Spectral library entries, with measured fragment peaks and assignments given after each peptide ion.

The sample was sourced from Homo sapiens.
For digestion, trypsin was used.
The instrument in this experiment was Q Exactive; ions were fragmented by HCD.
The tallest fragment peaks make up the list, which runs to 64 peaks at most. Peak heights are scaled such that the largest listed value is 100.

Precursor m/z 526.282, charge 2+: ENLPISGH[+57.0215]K
101.071; 3,
102.055; 14 <a1>,
110.072; 9 <H immonium>,
116.071; 7,
120.081; 6,
129.102; 9 <y1-H2O>,
130.086; 6 <y1-NH3>,
131.118; 43,
136.076; 3,
147.113; 8 <y1>,
157.061; 4,
167.093; 36,
181.061; 7,
183.149; 19 <int LP-CO>,
193.097; 5,
198.087; 3,
199.072; 10,
200.140; 5,
208.097; 8,
209.056; 7,
211.144; 7 <int LP>,
213.099; 4,
214.155; 3,
216.098; 11 <a2>,
225.124; 13,
226.082; 54 <b2-H2O>,
227.066; 7 <b2-NH3>,
242.150; 22,
244.093; 100 <b2>,
246.181; 3,
252.109; 4 <int GH[+57.0215]>,
266.125; 4,
294.146; 7,
299.171; 4,
311.173; 9,
323.183; 5 <y2-H2O>,
341.193; 11 <y2>,
348.196; 20 <y6^2+>,
357.178; 4 <b3>,
398.216; 8 <y3>,
404.739; 4 <y7^2+>,
440.262; 11,
452.228; 3 <int ISGH[+57.0215]>,
460.752; 8,
461.246; 11,
467.237; 6 <y4-H2O>,
485.247; 28 <y4>,
508.779; 5,
511.301; 11,
517.276; 3 <parent-H2O^2+>,
521.284; 8,
537.280; 4,
549.279; 14 <int PISGH[+57.0215]>,
565.273; 9,
567.289; 10,
598.333; 14 <y5>,
624.384; 8,
636.347; 3,
664.343; 9,
677.377; 10 <y6-H2O>,
695.385; 90 <y6>,
808.470; 6 <y7>,
810.448; 47,
921.482; 7
Confidence in the match: 90%